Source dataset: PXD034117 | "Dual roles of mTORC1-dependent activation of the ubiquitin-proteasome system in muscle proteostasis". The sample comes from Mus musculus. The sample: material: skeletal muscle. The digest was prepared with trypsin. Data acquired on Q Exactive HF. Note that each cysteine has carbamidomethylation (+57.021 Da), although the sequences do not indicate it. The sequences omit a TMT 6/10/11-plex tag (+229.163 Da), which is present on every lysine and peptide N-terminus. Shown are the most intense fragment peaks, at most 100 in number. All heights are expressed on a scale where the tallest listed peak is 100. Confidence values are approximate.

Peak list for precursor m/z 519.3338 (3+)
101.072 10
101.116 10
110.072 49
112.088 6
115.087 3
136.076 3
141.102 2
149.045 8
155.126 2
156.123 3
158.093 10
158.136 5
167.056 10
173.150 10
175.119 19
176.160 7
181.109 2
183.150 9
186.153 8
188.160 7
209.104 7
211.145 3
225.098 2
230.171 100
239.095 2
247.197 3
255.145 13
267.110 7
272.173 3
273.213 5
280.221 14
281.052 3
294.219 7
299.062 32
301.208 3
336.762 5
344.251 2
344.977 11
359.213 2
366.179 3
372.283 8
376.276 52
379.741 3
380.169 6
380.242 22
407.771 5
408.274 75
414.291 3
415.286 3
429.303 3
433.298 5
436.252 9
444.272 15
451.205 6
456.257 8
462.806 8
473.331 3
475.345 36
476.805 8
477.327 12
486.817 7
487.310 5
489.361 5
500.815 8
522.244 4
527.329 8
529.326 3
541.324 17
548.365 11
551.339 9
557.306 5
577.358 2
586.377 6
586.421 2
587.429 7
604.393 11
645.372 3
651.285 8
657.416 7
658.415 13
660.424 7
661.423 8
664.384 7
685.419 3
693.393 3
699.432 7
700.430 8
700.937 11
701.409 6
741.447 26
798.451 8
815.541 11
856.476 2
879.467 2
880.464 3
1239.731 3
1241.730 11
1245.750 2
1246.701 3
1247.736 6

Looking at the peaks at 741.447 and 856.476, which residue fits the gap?
Peak-to-peak difference 115.029; matches aspartate (D), residue mass 115.027.

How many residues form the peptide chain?
7 amino acid residues.

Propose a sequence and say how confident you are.
KLDHEVK - confident, 99%

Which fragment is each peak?
110.072: imm. H, 230.171: whole tag, 294.219: b1(2+), 366.179: int LDH, 376.276: y1, 408.274: b3(2+), 475.345: y2, 476.805: b4(2+), 541.324: b5(2+), 586.377: y3-H2O, 587.429: b1, 604.393: y3, 741.447: y4, 815.541: b3, 856.476: y5